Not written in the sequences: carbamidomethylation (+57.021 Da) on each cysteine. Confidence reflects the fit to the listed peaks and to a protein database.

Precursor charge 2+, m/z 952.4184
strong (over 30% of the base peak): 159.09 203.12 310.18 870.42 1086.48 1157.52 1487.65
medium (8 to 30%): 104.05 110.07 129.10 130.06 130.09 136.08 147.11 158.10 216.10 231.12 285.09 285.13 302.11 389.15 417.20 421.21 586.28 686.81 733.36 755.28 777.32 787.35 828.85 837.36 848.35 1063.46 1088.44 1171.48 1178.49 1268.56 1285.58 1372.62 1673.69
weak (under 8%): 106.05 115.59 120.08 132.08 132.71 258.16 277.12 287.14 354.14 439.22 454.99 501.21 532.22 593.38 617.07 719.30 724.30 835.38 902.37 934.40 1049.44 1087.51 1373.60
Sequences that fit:
1) MVWDSQASEHFFEYK (99%)
PTMs: none
Elemental formula: C88H118N20O26S
Theoretical neutral mass: 1902.8247 Da
Share of listed intensity explained: 75%
Bond coverage: 12 of 14
Precursor neutral mass: 1902.822 Da
Order not shown by the fragments: M1-V2, S8-E9
Assigned peaks:
ion	m/z
Imm-M	104.05
Imm-H	110.07
Imm-F	120.08
y1-H2O	129.10
y1-NH3	130.09
Imm-Y	136.08
y1	147.11
Imm-W	159.09
a2	203.12
internal SQ	216.10
b2	231.12
internal FE	277.12
internal HF	285.13
internal WD	302.11
y2	310.18
internal SEH	354.14
internal WDS	389.15
b3	417.20
y3-H2O	421.21
y3	439.22
internal SEHF	501.21
b4	532.22
y4	586.28
y11++	686.81
b12-H2O++	724.30
y5	733.36
y13-NH3++	828.85
y13++	837.36
y6	870.42
y8	1086.48
y9	1157.52
b10	1171.48
y10-NH3	1268.56
y10	1285.58
y11	1372.62
y12	1487.65

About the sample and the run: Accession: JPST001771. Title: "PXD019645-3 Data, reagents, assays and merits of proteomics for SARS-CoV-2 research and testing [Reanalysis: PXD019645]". Experimental condition: material: cells. Proteins were digested with trypsin. Recorded on Orbitrap Fusion Lumos.